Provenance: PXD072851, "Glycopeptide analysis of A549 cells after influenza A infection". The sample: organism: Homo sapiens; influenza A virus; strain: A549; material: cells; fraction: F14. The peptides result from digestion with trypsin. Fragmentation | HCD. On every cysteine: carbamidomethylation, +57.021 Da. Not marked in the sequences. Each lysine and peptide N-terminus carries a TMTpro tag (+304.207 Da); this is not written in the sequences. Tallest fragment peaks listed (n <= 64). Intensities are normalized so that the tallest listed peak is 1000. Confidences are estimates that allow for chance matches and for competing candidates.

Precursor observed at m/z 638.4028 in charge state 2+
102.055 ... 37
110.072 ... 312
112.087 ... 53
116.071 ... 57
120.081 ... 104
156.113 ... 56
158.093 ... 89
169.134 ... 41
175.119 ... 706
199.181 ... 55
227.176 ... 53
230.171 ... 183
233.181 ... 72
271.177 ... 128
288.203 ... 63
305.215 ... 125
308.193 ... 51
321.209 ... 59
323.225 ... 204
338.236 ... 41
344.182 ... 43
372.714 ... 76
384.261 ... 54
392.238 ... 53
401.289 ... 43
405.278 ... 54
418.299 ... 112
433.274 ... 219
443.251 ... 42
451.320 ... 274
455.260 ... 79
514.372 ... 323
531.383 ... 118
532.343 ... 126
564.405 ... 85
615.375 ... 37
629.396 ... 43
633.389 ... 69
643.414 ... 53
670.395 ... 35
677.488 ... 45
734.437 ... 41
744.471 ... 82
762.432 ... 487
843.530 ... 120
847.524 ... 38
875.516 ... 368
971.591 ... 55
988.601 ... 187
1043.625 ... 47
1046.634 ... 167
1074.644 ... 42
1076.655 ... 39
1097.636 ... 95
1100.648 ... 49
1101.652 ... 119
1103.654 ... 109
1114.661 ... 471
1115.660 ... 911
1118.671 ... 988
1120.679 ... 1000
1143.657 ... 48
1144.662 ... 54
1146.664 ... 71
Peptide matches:
1. QVTELLLR - 0.99
Modifications: only the fixed ones
Elemental formula: C51[13C]7H103N13[15N]2O16
Calculated mass: 1274.7883 Da
Protein match: Poly [ADP-ribose] polymerase tankyrase-1 (TNKS, O95271)
Taxon: Homo sapiens
Precursor neutral mass: 1274.791 Da
Peak identities:
102.055 ... 37 = imm E
110.072 ... 312 = none
112.087 ... 53 = imm R-NH3
116.071 ... 57 = none
120.081 ... 104 = none
156.113 ... 56 = none
158.093 ... 89 = y1-NH3
169.134 ... 41 = none
175.119 ... 706 = y1
199.181 ... 55 = none
227.176 ... 53 = none
230.171 ... 183 = none
233.181 ... 72 = none
271.177 ... 128 = y2-NH3
288.203 ... 63 = y2
305.215 ... 125 = whole tag
308.193 ... 51 = none
321.209 ... 59 = none
323.225 ... 204 = none
338.236 ... 41 = none
344.182 ... 43 = int. TEL
372.714 ... 76 = none
384.261 ... 54 = y3-NH3
392.238 ... 53 = none
401.289 ... 43 = y3
405.278 ... 54 = a1
418.299 ... 112 = none
433.274 ... 219 = b1
443.251 ... 42 = int. VTEL
451.320 ... 274 = none
455.260 ... 79 = none
514.372 ... 323 = y4
531.383 ... 118 = none
532.343 ... 126 = b2
564.405 ... 85 = none
615.375 ... 37 = b3-H2O
629.396 ... 43 = parent-H2O^2+
633.389 ... 69 = b3
643.414 ... 53 = y5
670.395 ... 35 = none
677.488 ... 45 = none
734.437 ... 41 = a4
744.471 ... 82 = none
762.432 ... 487 = b4
843.530 ... 120 = y7
847.524 ... 38 = a5
875.516 ... 368 = b5
971.591 ... 55 = none
988.601 ... 187 = b6
1043.625 ... 47 = none
1046.634 ... 167 = none
1074.644 ... 42 = none
1076.655 ... 39 = none
1097.636 ... 95 = none
1100.648 ... 49 = none
1101.652 ... 119 = none
1103.654 ... 109 = none
1114.661 ... 471 = none
1115.660 ... 911 = none
1118.671 ... 988 = none
1120.679 ... 1000 = none
1143.657 ... 48 = none
1144.662 ... 54 = none
1146.664 ... 71 = none